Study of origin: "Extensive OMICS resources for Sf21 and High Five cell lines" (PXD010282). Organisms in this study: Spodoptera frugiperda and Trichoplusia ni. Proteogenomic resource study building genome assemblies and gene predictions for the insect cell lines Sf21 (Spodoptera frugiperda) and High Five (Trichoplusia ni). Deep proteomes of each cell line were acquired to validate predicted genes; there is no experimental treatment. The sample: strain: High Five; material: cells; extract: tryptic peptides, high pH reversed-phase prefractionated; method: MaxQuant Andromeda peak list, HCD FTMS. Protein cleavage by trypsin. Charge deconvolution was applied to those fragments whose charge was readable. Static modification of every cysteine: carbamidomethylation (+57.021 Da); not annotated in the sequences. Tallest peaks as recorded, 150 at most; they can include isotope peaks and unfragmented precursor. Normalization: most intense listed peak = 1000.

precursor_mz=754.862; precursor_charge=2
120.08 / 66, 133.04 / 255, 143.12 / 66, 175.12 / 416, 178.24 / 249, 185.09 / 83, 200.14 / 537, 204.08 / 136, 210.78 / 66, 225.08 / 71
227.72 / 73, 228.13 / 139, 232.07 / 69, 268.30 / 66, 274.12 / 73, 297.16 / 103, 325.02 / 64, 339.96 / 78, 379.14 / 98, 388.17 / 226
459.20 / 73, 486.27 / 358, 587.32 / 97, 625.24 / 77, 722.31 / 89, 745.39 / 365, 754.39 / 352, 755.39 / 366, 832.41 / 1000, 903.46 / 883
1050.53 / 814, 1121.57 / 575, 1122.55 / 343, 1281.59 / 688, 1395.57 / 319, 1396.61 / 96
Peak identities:
175.12	y1
486.27	y4
587.32	y5
745.39	y7
832.41	y8
903.46	y9
1050.53	y10
1121.57	y11
1281.59	y12
228.13	b2
388.17	b3
459.20	b4
200.14	a2
204.08	int CA-CO
232.07	int CA
379.14	int CAF
120.08	Imm-F
133.04	Imm-C(cam)
Candidates, best first:
* NLCAFASSATPVDR, almost certain
Calculated mass: 1507.7089 Da
Bond coverage: 9 of 13
Neutral mass: 1507.709 Da